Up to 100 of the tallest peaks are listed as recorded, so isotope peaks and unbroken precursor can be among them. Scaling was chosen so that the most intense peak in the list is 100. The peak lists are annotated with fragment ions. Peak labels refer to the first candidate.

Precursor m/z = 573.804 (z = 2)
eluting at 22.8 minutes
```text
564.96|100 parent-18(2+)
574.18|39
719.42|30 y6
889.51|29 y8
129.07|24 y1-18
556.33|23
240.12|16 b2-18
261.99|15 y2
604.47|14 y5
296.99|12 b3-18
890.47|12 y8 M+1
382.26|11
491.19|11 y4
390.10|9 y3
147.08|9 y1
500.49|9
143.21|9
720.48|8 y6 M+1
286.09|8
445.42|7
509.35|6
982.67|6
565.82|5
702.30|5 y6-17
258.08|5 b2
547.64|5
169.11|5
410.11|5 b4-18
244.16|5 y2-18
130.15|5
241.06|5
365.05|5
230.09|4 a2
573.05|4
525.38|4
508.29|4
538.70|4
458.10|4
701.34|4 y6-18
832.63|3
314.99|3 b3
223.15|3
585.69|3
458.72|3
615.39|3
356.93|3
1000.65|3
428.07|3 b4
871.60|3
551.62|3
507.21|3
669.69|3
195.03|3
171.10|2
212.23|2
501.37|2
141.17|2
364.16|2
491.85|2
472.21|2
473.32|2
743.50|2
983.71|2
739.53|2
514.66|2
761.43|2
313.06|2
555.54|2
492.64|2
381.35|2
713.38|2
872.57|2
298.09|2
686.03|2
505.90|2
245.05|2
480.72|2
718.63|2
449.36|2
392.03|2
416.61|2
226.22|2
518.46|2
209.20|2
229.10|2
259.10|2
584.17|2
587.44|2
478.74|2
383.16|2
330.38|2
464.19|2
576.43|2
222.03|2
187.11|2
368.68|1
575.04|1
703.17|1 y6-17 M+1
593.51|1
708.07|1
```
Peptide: EQGIDLTKDK
Match probability: 99%
Modifications: none
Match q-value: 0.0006
Observed mass: 1145.593 Da
Residues whose order the peaks leave open: E1-Q2

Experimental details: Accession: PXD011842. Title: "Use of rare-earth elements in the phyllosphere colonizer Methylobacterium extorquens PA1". The biological material was derived from Methylorubrum extorquens PA1. Digestion was done with trypsin. MS instrument: Orbitrap Fusion | fragmentation: HCD. Fragments were measured at unit resolution, so match them within 0.5 m/z.